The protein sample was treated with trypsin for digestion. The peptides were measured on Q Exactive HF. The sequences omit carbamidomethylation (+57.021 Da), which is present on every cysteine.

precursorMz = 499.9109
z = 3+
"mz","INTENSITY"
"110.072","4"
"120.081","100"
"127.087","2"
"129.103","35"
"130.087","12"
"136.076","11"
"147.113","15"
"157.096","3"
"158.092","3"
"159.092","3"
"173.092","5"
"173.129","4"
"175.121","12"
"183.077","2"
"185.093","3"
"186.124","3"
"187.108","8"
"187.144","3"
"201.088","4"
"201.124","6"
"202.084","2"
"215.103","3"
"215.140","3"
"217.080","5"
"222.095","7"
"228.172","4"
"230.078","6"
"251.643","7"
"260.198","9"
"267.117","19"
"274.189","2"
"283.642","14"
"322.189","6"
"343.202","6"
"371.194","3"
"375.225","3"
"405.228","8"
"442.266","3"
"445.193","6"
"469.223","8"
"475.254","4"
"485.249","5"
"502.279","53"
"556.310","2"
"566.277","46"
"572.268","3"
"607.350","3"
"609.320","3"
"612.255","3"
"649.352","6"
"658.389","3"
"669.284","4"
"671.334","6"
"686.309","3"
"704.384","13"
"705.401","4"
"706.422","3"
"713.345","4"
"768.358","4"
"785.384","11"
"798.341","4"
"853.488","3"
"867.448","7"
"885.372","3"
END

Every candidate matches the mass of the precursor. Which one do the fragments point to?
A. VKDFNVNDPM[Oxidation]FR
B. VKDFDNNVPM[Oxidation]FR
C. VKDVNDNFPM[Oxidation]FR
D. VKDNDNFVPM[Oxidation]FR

Selected: C, VKDVNDNFPM[Oxidation]FR.

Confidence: confident
Fragment assignments: 175.121 = y1; 322.189 = y2; 469.223 = y3; 566.277 = y4; 283.642 = y4^2; 713.345 = y5; 228.172 = b2; 343.202 = b3; 442.266 = b4; 556.310 = b5; 671.334 = b6; 785.384 = b7; 158.092 = y1-NH3; 405.228 = y3-CH4SO; 502.279 = y4-CH4SO; 251.643 = y4-CH4SO^2; 649.352 = y5-CH4SO; 768.358 = b7-NH3; 187.108 = internal DV-CO; 202.084 = internal ND-CO; 215.103 = internal DV; 230.078 = internal ND; 120.081 = imm(F)